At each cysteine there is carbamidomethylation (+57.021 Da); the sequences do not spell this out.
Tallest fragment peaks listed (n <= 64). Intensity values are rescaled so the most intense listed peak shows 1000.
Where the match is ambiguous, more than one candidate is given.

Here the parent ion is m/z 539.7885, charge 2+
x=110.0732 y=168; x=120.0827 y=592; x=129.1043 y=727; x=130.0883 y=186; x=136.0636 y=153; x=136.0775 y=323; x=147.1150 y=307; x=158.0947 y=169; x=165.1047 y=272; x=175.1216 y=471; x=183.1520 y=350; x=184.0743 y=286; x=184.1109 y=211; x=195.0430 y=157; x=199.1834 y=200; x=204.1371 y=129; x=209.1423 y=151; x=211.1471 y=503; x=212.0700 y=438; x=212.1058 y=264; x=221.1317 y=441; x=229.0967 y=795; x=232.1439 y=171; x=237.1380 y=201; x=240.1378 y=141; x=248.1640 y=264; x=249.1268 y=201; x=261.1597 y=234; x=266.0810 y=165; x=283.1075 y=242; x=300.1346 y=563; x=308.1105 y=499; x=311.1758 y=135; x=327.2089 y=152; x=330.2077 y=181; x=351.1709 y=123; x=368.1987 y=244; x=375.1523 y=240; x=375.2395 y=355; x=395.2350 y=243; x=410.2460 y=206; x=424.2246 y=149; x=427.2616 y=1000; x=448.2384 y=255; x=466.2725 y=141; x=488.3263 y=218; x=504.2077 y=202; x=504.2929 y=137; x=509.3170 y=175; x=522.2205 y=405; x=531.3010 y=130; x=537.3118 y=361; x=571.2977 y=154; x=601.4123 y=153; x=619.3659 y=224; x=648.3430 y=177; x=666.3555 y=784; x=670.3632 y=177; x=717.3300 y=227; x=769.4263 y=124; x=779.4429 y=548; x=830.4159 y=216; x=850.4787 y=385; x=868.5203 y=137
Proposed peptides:
1. NNAIEAAFTK (0.99)
Modifications: none | Formula: C47H75N13O16 | Calculated mass: 1077.5455 Da | Mass error: +15.7 ppm | Intensity explained: 37% | From protein: endopeptidase La (BTBSAS_30090, A0A1D2LHV6) | Taxon: Brochothrix thermosphacta
Annotation:
120.08: imm. F
129.10: y1-18
130.09: y1-17
147.12: y1
212.07: b2-17
229.10: b2
248.16: y2
283.11: b3-17
300.13: b3
395.24: y3
466.27: y4
537.31: y5
648.34: y6-18
666.36: y6
779.44: y7
850.48: y8

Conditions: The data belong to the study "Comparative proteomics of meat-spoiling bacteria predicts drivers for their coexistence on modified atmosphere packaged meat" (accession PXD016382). Sample details: material: bacterial cells; medium: meat simulation medium; time: exponential growth phase. The digest was prepared with trypsin. Measured on Q Exactive HF-X (HCD).